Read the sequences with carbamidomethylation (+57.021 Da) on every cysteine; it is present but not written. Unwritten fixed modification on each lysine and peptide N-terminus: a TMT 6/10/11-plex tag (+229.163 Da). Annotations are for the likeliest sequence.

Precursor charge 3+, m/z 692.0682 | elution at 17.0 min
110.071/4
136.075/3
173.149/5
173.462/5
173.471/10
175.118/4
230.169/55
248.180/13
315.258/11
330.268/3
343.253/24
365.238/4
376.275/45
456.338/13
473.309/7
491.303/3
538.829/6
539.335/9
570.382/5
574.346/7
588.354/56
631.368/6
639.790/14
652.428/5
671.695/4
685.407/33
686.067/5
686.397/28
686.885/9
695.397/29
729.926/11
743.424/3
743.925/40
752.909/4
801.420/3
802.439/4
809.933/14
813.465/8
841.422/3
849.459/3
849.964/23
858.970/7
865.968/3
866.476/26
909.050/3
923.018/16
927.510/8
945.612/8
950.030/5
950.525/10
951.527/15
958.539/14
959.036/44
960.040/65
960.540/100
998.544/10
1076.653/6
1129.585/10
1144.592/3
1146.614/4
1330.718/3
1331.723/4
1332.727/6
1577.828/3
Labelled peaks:
376.275,y1 +K
491.303,y2 +D
588.354,y3 +P
945.612,y4 +K
473.309,y4 2+
1076.653,y5 +M
538.829,y5 2+
574.346,y6 2+ +A
631.368,y7 2+ +N
695.397,y8 2+ +Q
752.909,y9 2+ +D
809.933,y10 2+ +N
866.476,y11 2+ +I
343.253,b1 +I
456.338,b2 +I
570.382,b3 +N
685.407,b4 +D
813.465,b5 +Q
927.510,b6 +N
998.544,b7 +A
1129.585,b8 +M
743.925,b9 2+ +K
849.964,b11 2+ +PD
686.885,y8-NH3 2+
801.420,y10-NH3 2+
315.258,a1
686.067,parent-H2O 3+
686.397,parent-NH3 3+
230.169,whole tag
Potential peptides:
1. IINDQNAMKPDK (confidence 99%)
PTMs: only the fixed ones; Chemical formula: C82[13C]12H159N20[15N]3O26S; Theoretical neutral mass: 2073.1861 Da; Precursor mass error: -1.6 ppm; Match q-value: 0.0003; Observed mass: 2073.183 Da

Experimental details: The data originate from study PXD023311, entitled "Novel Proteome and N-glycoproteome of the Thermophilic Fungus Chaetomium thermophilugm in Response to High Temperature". Sample organism: Thermochaetoides thermophila. Experimental condition: strain: CGMCC 3.17990; material: mycelium; medium: CCM medium; time: 3 days growth; temperature: 30, 50 and 55 °C mixed in one TMT set; fraction: 7. Proteolysis was carried out with trypsin. Data were collected with HCD fragmentation on Q Exactive Plus.